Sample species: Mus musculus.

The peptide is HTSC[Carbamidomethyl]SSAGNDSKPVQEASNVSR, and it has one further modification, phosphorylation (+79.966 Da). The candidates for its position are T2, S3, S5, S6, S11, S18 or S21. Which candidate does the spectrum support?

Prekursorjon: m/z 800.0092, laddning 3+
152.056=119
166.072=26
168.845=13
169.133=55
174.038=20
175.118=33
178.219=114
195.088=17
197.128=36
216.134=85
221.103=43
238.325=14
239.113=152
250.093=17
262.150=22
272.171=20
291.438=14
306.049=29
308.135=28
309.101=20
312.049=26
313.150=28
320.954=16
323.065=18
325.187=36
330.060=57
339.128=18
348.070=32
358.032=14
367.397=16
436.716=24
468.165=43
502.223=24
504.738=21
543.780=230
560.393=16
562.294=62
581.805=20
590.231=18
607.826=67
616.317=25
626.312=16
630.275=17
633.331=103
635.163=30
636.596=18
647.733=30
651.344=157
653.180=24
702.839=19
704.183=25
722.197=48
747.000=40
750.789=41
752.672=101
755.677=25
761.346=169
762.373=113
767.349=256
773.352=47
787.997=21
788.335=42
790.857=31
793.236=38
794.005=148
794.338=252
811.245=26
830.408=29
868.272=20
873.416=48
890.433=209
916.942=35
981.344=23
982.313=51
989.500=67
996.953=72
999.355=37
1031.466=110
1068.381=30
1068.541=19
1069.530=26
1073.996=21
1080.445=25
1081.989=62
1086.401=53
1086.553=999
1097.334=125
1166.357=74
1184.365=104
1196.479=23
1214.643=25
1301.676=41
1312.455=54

On the basis of b2+ at 239.113 and y20++ at 1080.445, the site that fits is S3, not T2. Modification at S3 explains y18++ at 916.942 and y19++ at 996.953; modification at S5 does not. S3 accounts for b5+ at 653.180, y18++ at 916.942 and y19++ at 996.953, which S6 cannot do. Position of the modification: S3. Written out: HTS[Phospho]C[Carbamidomethyl]SSAGNDSKPVQEASNVSR.

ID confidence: 98%
Fragment matches:
mz,ion
169.133,internal PV-CO
175.118,y1+
197.128,internal PV
216.134,internal SK
221.103,b2-H2O+
239.113,b2+
262.150,y2+
308.135,b3-H3PO4+
325.187,internal PVQ
436.716,y8-H2O++
468.165,b4-H3PO4+
543.780,y10++
562.294,y5+
607.826,y11++
633.331,y6+
635.163,b5-H2O+
647.733,b12-H2O++
651.344,y12++
653.180,b5+
722.197,b6-H2O+
762.373,y7+
767.349,precursor-H3PO4+++
793.236,b7-H2O+
794.005,precursor-H2O+++
794.338,precursor-NH3+++
811.245,b7+
868.272,b8+
873.416,y17++
890.433,y8+
916.942,y18++
982.313,b9+
989.500,y9+
996.953,y19++
999.355,b10-H3PO4+
1031.466,y20-H3PO4++
1068.541,y10-H2O+
1069.530,y10-NH3+
1080.445,y20++
1081.989,y21-H3PO4++
1086.553,y10+
1097.334,b10+
1166.357,b11-H2O+
1184.365,b11+
1214.643,y11+
1301.676,y12+
1312.455,b12+